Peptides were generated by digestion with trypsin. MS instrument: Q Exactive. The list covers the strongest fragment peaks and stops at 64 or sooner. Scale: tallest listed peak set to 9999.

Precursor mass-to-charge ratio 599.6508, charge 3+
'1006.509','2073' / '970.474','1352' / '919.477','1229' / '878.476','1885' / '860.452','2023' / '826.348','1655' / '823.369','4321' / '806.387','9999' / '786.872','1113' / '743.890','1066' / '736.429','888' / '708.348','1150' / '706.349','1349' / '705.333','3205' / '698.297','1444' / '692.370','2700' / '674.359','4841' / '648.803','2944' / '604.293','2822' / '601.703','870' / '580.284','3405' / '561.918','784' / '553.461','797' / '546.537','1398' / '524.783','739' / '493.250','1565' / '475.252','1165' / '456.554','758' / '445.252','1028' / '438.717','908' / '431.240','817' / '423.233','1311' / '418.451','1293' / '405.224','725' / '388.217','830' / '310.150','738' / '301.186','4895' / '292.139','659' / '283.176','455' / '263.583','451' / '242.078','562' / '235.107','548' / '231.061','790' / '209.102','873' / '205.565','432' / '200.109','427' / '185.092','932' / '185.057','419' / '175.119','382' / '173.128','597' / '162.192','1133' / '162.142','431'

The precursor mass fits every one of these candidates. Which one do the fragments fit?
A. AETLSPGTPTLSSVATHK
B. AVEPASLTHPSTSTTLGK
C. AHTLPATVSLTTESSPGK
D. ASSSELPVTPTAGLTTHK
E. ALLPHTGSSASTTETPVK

Candidate C. Compare the matched b and y ions: 0 for A, 0 for B, 13 for C, 0 for D and 2 for E.

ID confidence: 99%
Labelled peaks: y3 +PGK (301.186), y4 +S (388.217), y5 +S (475.252), y6 +E (604.293), y7 +T (705.333), y8 +T (806.387), y9 +L (919.477), y10 +S (1006.509), b2 +AH (209.102), b3 +T (310.150), b4 +L (423.233), b7 +PAT (692.370), b9 +VS (878.476), y3-H2O (283.176), b3-H2O (292.139), b4-H2O (405.224), b7-H2O (674.359), b9-H2O (860.452), int SP (185.092)